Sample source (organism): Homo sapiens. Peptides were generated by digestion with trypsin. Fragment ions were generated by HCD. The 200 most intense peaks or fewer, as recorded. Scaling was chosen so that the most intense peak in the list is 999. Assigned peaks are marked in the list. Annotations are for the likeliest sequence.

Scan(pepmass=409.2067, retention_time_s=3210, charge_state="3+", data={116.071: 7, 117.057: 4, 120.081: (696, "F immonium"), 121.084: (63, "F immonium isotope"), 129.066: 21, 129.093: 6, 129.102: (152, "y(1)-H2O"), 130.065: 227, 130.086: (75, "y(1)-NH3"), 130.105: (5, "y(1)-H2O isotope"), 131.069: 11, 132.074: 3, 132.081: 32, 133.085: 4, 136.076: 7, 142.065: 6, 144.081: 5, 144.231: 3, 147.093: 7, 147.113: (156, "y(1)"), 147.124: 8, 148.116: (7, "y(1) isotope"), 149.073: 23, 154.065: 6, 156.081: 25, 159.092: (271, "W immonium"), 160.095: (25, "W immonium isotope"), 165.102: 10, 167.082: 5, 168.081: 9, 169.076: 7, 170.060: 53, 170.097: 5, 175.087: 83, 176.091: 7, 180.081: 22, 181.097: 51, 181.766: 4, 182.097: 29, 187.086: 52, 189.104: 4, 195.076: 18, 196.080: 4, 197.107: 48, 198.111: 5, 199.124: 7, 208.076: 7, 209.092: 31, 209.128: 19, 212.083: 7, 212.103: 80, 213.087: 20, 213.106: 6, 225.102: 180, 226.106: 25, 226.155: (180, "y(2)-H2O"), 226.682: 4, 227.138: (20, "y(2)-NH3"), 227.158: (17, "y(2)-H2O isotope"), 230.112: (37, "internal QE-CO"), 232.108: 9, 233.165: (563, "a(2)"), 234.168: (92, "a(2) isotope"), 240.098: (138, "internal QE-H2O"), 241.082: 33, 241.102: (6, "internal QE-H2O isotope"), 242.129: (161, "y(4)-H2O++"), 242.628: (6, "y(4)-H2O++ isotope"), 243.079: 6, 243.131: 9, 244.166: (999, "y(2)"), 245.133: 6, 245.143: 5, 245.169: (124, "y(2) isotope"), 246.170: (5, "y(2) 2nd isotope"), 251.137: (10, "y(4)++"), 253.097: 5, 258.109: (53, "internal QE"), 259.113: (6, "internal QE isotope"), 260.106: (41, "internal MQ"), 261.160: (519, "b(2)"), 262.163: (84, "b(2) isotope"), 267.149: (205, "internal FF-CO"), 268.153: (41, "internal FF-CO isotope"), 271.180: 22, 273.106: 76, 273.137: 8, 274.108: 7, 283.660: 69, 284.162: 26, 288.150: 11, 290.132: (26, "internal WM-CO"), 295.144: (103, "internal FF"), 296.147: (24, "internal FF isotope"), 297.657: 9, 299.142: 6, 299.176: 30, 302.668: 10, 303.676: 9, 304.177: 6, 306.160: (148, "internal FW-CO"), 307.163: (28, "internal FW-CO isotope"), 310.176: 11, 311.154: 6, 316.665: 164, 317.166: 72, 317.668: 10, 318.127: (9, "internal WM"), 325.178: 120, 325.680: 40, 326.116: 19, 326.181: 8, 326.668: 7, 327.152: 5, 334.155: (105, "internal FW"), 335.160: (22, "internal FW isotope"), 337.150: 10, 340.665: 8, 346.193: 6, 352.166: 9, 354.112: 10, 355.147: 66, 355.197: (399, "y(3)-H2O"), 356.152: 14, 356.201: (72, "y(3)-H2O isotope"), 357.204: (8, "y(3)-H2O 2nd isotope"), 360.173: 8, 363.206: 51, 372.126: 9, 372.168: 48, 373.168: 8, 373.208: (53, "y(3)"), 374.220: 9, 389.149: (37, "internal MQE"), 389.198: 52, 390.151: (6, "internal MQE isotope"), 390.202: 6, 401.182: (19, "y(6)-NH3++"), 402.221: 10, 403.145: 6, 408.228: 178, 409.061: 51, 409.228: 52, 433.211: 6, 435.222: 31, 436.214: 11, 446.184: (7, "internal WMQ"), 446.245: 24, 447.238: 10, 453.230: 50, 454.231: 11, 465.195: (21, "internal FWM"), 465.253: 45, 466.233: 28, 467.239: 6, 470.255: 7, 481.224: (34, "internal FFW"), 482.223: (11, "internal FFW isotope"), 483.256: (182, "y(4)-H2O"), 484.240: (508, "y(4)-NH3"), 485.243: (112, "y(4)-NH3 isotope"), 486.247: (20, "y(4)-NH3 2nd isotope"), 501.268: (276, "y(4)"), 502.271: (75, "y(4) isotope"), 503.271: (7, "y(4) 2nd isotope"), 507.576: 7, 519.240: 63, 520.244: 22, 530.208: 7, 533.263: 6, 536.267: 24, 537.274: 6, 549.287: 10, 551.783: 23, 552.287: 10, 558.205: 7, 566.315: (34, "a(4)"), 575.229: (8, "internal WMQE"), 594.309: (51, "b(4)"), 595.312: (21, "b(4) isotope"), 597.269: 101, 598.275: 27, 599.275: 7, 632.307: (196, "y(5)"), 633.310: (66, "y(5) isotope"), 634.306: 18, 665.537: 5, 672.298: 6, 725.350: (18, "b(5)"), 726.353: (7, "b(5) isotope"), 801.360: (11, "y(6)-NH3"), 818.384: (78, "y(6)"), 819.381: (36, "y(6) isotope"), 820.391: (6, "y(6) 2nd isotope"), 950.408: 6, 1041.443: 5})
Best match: LFFWMQEPK
Reliability: secure
Modified residues: none | Formula: C61H84N12O13S | Calculated monoisotopic mass: 1224.6002 Da | Share of listed intensity explained: 70% | Bond coverage: 7 of 8 | From protein: Proteasomal ubiquitin receptor ADRM1 (ADRM1, Q16186) | Location: 105-113